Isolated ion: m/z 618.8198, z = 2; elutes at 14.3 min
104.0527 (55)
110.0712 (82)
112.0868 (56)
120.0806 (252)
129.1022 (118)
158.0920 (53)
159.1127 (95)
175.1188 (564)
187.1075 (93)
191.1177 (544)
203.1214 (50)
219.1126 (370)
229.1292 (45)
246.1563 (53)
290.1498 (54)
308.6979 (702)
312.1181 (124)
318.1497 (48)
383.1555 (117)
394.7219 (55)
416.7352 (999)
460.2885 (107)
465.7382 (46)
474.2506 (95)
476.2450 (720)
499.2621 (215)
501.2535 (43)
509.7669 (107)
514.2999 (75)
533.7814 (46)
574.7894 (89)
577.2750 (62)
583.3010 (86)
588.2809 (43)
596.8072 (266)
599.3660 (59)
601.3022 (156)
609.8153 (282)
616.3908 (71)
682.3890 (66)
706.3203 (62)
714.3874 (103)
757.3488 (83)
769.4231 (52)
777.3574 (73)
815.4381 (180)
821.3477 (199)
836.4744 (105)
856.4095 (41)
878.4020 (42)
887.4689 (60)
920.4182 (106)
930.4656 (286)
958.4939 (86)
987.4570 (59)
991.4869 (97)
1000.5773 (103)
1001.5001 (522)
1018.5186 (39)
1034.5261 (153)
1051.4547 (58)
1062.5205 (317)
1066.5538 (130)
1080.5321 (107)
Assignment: AFADTDRTLAR - 99%
Mods: none
Molecular formula: C52H85N17O18
Calculated mass: 1235.6258 Da
Precursor mass error: -0.6 ppm
Organism: Akkermansia muciniphila
Labelled peaks: 416.74 is y7^2+, 308.70 is y5^2+, 175.12 is y1, 191.12 is a2, 1001.50 is y9-NH3, 219.11 is b2, 1062.52 is b10, 930.47 is y8-NH3, 609.82 is precursor-H2O^2+, 120.08 is immonium F, 815.44 is y7-NH3, 1034.53 is a10, 509.77 is y9^2+, 460.29 is y4, 714.39 is y6-NH3, 991.49 is b9, 474.25 is y8^2+, 574.79 is y10-NH3^2+, 583.30 is y10^2+, 777.36 is b7, 616.39 is y5, 599.37 is y5-NH3, 112.09 is immonium R-NH3, 290.15 is b3, 158.09 is y1-NH3, 246.16 is y2, 465.74 is y8-NH3^2+, 229.13 is y2-NH3, 501.25 is y9-NH3^2+, 878.40 is b8, 1018.52 is y9
Likely interfering peptide: SVMVDEGPTM[Oxidation]R, charge 2, m/z 619.28; its peaks: 187.11 is b2, 318.15 is b3, 577.28 is y5, 706.32 is y6, 821.35 is y7, 920.42 is y8, 1051.45 is y9

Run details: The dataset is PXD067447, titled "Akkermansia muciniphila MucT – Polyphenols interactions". The sample comes from Akkermansia muciniphila ATCC BAA-835. Sample details: strain: MucT (ATCC BAA-835); material: cells; medium: basal medium; treatment: vehicle control; time: 21 h. The enzyme used for digestion was trypsin. Instrument and fragmentation method: Orbitrap Exploris 480, HCD.